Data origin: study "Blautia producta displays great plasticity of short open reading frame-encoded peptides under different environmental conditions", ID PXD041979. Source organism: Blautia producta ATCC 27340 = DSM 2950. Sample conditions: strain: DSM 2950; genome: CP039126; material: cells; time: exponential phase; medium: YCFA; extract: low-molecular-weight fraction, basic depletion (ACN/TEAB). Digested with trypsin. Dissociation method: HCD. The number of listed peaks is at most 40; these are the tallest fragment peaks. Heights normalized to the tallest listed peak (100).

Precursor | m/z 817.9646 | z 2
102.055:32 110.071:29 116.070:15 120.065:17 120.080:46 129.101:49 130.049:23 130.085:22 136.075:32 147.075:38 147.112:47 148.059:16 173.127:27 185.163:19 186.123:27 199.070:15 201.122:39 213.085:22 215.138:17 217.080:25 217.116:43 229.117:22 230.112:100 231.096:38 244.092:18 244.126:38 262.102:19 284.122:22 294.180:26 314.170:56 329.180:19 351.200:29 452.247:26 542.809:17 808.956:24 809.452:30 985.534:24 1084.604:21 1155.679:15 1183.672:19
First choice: RPVLVGESFVVTGFK
Match confidence: probable
Theoretical neutral mass: 1633.9192 Da
Mass error: -2.8 ppm
Matched intensity: 37%
Bonds covered: 6 of 14
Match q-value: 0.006
Protein's organism: Blautia producta
Precursor neutral mass: 1633.915 Da
Residues the ladder does not order: R1-F9
Peak annotations: {"129.101": "y1-H2O", "147.112": "y1", "120.080": "imm F", "102.055": "imm E", "809.452": "prec-NH3^2", "351.200": "y3", "452.247": "y4", "294.180": "y2", "985.534": "b9", "808.956": "prec-H2O^2", "130.085": "y1-NH3", "1084.604": "b10", "1183.672": "b11", "542.809": "b10^2", "1155.679": "a11"}